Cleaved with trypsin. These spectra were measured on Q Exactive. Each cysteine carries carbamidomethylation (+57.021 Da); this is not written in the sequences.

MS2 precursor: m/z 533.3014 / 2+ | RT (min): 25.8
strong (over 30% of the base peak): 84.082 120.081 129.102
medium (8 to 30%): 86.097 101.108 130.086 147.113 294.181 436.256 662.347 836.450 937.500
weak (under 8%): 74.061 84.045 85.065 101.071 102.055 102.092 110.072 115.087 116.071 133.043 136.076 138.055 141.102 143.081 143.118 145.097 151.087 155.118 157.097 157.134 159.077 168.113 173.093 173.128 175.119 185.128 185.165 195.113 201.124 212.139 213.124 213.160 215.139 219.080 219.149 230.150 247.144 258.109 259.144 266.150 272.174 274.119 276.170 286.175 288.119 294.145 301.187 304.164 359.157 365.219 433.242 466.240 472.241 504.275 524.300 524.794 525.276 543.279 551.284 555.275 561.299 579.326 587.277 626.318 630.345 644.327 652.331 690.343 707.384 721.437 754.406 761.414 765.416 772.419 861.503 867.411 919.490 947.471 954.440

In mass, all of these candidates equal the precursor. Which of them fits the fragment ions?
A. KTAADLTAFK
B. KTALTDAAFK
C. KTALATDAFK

B, which is KTALTDAAFK.

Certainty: 99%
Ions assigned:
Imm-K-NH3 84.082
y(1)-H2O 129.102
Imm-F 120.081
Imm-L/I 86.097
y(9) 937.500
y(1) 147.113
y(8) 836.450
y(2) 294.181
y(1)-NH3 130.086
y(4) 436.256
a(1) 101.108
y(6) 652.331
y(7) 765.416
y(3) 365.219
b(2) 230.150
b(8) 772.419
internal TDAA 359.157
b(2)-H2O 212.139
b(9) 919.490
Imm-T 74.061
prec-H2O^2 524.300
y(5) 551.284
b(2)-NH3 213.124
b(6) 630.345
y(2)-H2O 276.170
internal TAL 286.175
internal TDA 288.119
b(3) 301.187
b(8)-H2O 754.406
internal DAA 258.109